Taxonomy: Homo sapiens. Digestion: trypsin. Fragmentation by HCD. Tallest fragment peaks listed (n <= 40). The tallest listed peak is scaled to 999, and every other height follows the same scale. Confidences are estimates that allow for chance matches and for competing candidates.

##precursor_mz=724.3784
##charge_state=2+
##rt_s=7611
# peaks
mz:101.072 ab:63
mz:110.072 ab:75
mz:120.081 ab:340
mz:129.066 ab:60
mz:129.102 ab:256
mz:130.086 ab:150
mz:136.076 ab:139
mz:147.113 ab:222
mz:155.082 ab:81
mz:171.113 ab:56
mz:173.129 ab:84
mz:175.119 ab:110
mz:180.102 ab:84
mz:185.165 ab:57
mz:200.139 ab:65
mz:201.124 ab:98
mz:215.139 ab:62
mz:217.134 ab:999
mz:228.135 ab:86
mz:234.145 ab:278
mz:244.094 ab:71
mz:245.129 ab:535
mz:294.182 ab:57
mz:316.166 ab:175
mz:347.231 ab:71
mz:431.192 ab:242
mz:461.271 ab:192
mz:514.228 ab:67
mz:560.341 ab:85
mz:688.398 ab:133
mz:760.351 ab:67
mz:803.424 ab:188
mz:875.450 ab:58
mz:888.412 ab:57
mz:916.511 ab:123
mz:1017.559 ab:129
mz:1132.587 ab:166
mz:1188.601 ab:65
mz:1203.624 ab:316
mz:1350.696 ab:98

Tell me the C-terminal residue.
Lysine (K)

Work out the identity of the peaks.
147.113 y1, 234.145 y2, 347.231 y3, 461.271 y4, 560.341 y5, 688.398 y6, 803.424 y7, 916.511 y8, 1017.559 y9, 1132.587 y10, 1203.624 y11, 1350.696 y12, 245.129 b2, 316.166 b3, 431.192 b4, 760.351 b7, 888.412 b8, 129.102 y1-H2O, 130.086 y1-NH3, 514.228 b5-H2O, 217.134 a2, 173.129 int. IS-CO, 200.139 int. QV-CO, 201.124 int. IS, 215.139 int. TL, 228.135 int. QV, 244.094 int. N[Deamidated]Q, 101.072 Imm-Q, 120.081 Imm-F

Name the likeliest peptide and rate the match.
PFADTLN[Deamidated]QVNISK 0.99

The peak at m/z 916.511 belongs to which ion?
m/z 916.511 represents y8, namely the last 8 residues (LNQVNISK), charge 1+.